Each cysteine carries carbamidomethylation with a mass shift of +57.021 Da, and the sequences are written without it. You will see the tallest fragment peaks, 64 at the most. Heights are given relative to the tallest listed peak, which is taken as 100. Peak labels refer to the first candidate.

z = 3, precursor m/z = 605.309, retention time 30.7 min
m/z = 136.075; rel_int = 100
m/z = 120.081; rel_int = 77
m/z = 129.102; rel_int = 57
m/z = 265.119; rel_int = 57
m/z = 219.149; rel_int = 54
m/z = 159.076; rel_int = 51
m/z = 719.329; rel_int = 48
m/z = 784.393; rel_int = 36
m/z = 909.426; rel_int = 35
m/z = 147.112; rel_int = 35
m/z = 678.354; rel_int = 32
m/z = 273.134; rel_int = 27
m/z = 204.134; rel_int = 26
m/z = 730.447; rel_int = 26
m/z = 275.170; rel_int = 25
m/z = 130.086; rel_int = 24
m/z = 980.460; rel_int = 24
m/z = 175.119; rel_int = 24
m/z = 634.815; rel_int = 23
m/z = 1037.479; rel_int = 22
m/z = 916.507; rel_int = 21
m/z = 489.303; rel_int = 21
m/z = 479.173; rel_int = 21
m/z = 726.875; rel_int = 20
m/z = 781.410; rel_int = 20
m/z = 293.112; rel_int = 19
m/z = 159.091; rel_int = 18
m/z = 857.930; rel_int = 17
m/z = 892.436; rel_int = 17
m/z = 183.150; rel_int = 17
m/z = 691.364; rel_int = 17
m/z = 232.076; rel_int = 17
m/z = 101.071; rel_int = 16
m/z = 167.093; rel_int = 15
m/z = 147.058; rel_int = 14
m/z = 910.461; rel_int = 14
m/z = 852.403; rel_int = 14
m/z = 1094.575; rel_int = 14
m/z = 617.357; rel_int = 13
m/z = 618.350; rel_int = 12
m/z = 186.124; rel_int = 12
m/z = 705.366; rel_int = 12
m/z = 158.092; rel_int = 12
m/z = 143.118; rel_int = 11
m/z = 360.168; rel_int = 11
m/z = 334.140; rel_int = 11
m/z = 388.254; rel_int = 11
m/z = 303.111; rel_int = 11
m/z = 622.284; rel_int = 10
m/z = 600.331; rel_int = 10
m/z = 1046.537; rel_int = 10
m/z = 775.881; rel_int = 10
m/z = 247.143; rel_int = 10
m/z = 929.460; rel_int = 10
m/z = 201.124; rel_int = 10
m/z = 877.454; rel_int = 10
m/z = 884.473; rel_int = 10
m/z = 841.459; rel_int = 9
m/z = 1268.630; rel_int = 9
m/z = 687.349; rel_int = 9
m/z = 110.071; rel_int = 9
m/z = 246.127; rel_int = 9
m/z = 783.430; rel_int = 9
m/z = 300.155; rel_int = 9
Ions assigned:
147.112	y_1 +K
705.366	y_6
1268.630	y_10
634.815	y_10^2+
691.364	y_11^2+ +I
726.875	y_12^2+ +A
784.393	y_13^2+ +D
857.930	y_14^2+ +F
247.143	b_2 +VF
129.102	y_1-H2O
130.086	y_1-NH3
201.124	y_2-NH3
775.881	y_13-NH3^2+
219.149	a_2
300.155	DAI internal
334.140	FDA internal
120.081	Imm-F
Matches:
1. VFDAIMNFK[+43.0058]KEETAK (45%)
2. VFDAIMNFKK[+43.0058]EETAK (5%)
3. anything else (50%)
The peaks do not settle the modification site.
Precursor neutral mass: 1812.905 Da

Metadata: Species: Equus caballus. The study examines how the proteome and transcriptome of the equine embryo change during maternal recognition of pregnancy. Embryos were collected by uterine flushing from mares on days 10 to 13 after ovulation, and proteins were compared mainly between small (≤5 mm) and large (≥7 mm) embryos. The protein sample was treated with trypsin for digestion. Instrument: Q Exactive HF, HCD.